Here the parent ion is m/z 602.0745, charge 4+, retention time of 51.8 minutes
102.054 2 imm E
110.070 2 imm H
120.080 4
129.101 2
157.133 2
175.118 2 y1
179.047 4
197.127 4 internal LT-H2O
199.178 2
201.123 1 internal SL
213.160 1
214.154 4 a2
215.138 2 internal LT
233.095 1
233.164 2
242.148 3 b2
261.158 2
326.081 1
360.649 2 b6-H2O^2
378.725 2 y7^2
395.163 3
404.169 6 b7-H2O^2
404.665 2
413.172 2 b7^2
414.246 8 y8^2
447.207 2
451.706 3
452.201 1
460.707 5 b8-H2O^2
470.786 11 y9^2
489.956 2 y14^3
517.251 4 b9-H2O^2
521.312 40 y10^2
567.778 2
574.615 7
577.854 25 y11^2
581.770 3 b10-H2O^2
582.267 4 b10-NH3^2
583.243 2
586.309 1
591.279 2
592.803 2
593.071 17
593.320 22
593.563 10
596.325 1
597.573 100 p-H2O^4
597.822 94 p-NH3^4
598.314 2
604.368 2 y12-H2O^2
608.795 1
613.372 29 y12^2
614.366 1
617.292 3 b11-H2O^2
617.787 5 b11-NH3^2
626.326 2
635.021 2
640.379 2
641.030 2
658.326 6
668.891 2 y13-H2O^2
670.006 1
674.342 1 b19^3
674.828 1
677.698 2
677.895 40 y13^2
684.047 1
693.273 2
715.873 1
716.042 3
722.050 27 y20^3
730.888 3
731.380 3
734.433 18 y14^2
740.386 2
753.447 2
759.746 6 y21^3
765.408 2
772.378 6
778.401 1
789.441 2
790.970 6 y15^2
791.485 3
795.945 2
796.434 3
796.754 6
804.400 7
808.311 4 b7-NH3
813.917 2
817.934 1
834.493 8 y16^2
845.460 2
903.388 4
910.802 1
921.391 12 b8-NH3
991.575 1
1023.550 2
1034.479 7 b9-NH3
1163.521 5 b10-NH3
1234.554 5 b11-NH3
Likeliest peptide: QLDEDHSLLEALTLASARGPLR - almost certain
Mods: none
Formula: C103H173N31O35
Monoisotopic mass: 2404.2710 Da
Bonds covered: 14 of 21

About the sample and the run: MS2 fragmentation method: HCD. Material: synthetic peptides.